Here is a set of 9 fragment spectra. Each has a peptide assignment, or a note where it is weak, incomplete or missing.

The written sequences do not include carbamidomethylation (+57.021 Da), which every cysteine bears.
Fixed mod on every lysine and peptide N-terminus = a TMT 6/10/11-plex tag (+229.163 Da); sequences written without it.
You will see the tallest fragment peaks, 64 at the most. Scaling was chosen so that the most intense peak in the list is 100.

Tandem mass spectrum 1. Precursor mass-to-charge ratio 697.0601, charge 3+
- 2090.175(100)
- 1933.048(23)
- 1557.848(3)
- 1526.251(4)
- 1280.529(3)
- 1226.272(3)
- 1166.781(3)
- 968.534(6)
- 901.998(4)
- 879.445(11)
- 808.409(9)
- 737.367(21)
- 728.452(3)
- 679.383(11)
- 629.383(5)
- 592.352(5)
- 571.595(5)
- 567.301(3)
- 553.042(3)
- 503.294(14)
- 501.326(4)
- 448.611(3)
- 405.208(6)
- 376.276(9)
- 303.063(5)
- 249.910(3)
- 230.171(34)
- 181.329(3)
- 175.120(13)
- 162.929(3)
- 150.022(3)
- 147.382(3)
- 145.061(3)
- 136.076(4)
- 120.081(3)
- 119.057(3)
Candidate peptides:
- SALQVEQKEDSQIR	good, 90%
Chemical formula: C83[13C]8H155N23[15N]2O30 | Monoisotopic mass: 2088.1581 Da | Intensity explained: 23% | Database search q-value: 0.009
Explained peaks:
m/z 175.120: y1
m/z 230.171: whole tag
m/z 501.326: b3
m/z 503.294: y4
m/z 629.383: b4
m/z 728.452: b5
m/z 968.534: b7-NH3

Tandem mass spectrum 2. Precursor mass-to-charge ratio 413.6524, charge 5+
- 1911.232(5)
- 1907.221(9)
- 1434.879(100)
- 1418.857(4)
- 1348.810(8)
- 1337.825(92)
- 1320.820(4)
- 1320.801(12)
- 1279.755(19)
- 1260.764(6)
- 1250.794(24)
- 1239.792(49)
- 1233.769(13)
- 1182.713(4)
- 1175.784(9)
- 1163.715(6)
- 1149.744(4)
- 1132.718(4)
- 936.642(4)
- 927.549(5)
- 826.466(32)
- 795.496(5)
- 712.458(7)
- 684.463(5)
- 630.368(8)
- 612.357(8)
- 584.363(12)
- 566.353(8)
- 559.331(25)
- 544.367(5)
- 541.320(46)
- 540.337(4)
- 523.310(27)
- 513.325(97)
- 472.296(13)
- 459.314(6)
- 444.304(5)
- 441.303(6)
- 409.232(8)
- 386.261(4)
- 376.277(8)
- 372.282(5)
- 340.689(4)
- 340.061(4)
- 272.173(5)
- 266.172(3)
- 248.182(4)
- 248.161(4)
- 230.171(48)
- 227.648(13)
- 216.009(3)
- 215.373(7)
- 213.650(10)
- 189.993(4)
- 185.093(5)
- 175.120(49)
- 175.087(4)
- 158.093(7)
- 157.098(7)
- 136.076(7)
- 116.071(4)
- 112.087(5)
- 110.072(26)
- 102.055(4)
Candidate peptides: no peptide assigned

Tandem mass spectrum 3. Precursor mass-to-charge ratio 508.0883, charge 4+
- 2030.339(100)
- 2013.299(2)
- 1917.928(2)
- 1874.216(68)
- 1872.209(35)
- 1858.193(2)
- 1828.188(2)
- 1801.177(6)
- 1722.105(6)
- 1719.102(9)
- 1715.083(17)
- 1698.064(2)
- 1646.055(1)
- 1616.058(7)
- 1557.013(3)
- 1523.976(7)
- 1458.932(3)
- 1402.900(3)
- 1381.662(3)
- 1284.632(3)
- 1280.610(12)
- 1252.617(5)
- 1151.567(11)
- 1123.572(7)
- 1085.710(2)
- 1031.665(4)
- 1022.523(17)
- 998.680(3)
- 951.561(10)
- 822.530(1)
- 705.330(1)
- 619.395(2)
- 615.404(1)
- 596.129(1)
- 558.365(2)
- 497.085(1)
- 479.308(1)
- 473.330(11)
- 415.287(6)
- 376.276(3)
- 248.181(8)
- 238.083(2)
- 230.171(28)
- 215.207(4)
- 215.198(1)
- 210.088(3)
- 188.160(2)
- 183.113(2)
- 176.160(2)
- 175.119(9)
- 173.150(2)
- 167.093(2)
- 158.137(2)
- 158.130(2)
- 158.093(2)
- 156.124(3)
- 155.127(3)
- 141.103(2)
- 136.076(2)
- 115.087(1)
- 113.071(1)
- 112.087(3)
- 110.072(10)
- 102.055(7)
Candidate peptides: unassigned

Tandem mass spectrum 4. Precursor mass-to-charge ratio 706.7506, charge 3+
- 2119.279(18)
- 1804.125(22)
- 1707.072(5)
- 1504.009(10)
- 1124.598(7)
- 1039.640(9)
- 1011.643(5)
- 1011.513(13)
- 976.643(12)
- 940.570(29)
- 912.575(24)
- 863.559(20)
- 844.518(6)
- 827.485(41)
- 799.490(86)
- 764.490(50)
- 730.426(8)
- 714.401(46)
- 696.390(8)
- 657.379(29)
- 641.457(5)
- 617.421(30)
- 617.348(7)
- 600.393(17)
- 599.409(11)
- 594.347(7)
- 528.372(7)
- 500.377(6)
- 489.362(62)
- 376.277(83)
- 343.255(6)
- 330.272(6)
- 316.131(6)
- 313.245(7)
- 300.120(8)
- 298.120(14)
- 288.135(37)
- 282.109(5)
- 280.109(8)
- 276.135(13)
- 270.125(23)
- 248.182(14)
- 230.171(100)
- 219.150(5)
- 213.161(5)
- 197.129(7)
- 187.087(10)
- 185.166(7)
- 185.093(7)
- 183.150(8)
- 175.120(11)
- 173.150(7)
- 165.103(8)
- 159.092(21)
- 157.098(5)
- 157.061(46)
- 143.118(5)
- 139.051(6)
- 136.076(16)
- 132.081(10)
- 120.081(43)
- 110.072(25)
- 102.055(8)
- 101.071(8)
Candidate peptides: no peptide assigned

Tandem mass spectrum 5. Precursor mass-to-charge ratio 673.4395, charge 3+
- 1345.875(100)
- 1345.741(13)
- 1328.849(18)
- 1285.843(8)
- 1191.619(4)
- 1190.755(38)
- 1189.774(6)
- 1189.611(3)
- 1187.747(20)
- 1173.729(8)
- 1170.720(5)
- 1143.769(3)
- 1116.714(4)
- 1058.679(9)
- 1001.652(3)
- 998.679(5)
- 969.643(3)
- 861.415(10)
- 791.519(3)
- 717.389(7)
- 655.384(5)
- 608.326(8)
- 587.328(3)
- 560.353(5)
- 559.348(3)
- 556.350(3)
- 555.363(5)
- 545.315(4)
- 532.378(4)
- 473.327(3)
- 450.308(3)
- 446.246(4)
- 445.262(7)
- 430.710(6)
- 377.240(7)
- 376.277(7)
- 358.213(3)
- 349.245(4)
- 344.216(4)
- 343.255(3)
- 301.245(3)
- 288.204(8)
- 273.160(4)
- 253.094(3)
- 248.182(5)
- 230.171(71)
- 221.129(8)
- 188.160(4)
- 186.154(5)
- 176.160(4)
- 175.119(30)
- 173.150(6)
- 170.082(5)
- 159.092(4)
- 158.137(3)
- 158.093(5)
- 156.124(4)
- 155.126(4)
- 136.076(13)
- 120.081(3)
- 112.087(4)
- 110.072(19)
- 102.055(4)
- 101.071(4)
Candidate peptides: unknown

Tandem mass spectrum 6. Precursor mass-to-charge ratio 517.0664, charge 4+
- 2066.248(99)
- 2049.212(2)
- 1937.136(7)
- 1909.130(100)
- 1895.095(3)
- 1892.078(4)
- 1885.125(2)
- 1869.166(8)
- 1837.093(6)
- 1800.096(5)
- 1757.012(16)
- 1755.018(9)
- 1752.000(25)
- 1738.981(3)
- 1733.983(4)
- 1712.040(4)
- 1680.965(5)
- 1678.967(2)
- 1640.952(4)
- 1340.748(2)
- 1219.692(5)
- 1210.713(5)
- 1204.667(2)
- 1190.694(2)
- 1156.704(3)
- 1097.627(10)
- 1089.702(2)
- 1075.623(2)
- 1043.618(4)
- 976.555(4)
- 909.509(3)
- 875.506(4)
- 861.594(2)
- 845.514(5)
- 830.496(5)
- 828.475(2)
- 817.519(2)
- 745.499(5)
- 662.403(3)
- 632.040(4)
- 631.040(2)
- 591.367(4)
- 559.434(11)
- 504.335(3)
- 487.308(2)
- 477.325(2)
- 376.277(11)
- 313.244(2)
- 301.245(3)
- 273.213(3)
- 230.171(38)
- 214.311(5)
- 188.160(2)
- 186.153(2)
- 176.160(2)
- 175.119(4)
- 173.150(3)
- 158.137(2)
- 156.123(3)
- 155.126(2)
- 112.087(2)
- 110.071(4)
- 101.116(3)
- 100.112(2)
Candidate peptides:
- EKEMVEKQK	good, 90%
Chemical formula: C80[13C]16H165N17[15N]4O25S | Monoisotopic mass: 2064.2424 Da | Intensity explained: 15% | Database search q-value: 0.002
Explained peaks:
m/z 230.171: whole tag
m/z 376.277: y1
m/z 487.308: y2-NH3
m/z 504.335: y2
m/z 817.519: a3
m/z 845.514: b3
m/z 861.594: y3
m/z 976.555: b4
m/z 1075.623: b5
m/z 1089.702: y5
m/z 1204.667: b6

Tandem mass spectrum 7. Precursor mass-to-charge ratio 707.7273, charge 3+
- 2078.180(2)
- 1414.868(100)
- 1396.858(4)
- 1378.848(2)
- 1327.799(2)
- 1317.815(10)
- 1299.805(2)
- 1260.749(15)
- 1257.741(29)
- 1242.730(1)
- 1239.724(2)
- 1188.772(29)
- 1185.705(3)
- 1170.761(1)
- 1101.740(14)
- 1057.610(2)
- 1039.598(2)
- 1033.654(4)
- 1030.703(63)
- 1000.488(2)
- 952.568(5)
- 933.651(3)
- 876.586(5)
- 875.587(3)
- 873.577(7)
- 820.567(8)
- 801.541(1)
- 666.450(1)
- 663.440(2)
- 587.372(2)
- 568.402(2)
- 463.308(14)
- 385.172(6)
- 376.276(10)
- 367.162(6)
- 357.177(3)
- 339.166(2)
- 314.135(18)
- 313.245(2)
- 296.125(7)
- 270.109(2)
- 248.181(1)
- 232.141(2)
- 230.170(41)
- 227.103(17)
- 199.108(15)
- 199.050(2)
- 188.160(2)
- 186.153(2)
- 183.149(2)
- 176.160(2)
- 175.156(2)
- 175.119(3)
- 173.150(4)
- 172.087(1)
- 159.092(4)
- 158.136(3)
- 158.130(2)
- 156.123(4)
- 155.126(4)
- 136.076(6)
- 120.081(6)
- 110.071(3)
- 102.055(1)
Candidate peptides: not identified

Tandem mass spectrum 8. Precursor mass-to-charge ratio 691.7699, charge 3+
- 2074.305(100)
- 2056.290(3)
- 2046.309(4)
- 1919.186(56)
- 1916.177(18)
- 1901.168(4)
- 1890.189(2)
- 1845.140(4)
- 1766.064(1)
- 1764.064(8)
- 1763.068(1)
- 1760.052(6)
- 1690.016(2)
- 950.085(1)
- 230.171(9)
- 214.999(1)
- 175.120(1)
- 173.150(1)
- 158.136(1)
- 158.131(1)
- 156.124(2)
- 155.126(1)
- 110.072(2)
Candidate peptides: unassigned

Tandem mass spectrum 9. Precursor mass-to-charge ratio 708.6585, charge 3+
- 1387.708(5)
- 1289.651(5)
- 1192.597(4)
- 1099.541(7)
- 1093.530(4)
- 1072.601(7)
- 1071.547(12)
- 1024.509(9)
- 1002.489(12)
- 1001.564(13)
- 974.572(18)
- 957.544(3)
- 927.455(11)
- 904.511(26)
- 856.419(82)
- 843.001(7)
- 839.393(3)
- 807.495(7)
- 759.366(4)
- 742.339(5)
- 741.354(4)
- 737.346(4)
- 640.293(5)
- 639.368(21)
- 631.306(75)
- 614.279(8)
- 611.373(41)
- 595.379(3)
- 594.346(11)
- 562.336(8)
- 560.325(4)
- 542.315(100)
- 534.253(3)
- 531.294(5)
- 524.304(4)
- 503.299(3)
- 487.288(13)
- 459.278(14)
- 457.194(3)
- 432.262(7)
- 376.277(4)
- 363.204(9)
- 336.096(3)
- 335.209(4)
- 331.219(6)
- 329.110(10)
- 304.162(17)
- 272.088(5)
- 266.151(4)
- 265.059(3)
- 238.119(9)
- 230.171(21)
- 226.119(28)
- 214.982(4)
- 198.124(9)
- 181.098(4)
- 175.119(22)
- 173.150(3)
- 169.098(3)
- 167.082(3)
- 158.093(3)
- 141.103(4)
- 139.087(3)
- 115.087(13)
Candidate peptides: no peptide assigned

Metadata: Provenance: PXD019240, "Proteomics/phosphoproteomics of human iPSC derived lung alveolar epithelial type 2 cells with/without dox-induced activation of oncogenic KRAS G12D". The sample was obtained from Homo sapiens. Proteolytic enzyme: trypsin. Instrument used: Q Exactive HF-X. These are deconvoluted peaks, so an ion of higher charge, the precursor included, can appear at its 1+ m/z.